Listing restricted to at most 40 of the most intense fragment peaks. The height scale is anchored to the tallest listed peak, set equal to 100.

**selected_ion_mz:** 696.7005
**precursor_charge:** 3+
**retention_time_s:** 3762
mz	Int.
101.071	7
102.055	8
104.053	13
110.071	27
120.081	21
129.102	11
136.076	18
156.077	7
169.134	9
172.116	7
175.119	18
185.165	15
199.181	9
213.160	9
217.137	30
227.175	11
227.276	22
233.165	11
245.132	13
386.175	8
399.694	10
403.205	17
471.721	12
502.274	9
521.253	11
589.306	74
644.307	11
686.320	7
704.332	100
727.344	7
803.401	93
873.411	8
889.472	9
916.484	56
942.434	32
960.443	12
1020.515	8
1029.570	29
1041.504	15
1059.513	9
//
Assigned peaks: y1 +R 175.119; y3 +NN 403.205; y4 +V 502.274; y5 +S 589.306; y6 +D 704.332; y7 +V 803.401; y8 +L 916.484; y9 +L 1029.570; b2 +ML 245.132; b7 644.307; b10 +TAG 873.411; b11 +S 960.443; b12 +V 1059.513; y3-NH3 386.175; y6-H2O 686.320; b8-H2O 727.344; b11-H2O 942.434; b12-H2O 1041.504; a2 217.137; internal VL-CO 185.165; internal LL-CO 199.181; internal VL 213.160; internal LL 227.175; immonium M 104.053
Candidate sequences:
- MLGADGVTAGSVLLVDSVNNR, 0.99
Chemical formula: C87H150N26O31S | Monoisotopic mass: 2087.0681 Da | Mass error: +5.5 ppm | Explained intensity: 76% | Backbone bonds with an ion: 12 of 20 | Measured neutral mass: 2087.080 Da | Order not shown by the fragments: M1-L2, G3-V7, T8-G10

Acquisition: The digestion used trypsin. The technique used to fragment the peptides was HCD.